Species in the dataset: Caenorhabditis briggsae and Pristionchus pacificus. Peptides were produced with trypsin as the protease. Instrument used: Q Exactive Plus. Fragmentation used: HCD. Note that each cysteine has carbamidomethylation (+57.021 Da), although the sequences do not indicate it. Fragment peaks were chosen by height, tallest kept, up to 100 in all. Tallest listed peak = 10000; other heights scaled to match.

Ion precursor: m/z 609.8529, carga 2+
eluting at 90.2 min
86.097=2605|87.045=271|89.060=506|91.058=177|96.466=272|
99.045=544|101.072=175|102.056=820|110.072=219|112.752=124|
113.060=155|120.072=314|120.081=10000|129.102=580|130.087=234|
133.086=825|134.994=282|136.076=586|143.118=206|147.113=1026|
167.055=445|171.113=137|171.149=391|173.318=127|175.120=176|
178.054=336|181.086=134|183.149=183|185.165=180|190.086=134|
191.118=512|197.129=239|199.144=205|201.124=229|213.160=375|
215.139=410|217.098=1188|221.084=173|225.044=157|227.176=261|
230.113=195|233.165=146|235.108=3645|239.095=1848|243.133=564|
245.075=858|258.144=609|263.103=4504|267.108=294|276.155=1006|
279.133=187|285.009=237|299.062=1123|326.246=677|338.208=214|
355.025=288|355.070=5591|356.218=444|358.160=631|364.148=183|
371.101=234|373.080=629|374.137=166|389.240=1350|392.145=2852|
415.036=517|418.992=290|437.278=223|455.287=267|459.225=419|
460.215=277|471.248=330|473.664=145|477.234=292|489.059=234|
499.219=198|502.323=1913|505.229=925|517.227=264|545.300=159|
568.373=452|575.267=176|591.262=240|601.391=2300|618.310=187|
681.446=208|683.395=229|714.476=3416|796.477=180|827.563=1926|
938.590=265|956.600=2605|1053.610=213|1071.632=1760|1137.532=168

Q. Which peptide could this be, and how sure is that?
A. FDELLVLLEK (confidence 0.99)

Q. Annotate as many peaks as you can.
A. 147.113 y(1), 276.155 y(2), 389.240 y(3), 502.323 y(4), 601.391 y(5), 714.476 y(6), 827.563 y(7), 956.600 y(8), 1071.632 y(9), 263.103 b(2), 392.145 b(3), 505.229 b(4), 618.310 b(5), 129.102 y(1)-H2O, 130.087 y(1)-NH3, 258.144 y(2)-H2O, 938.590 y(8)-H2O, 1053.610 y(9)-H2O, 374.137 b(3)-H2O, 235.108 a(2), 364.148 a(3), 477.234 a(4), 185.165 internal LV-CO, 213.160 internal LV, 215.139 internal EL-CO, 227.176 internal LL, 243.133 internal EL, 245.075 internal DE, 326.246 internal LLV, 338.208 internal ELL-H2O, 356.218 internal ELL, 358.160 internal DEL, 455.287 internal ELLV, 471.248 internal DELL, 86.097 immonium L/I, 102.056 immonium E, 120.081 immonium F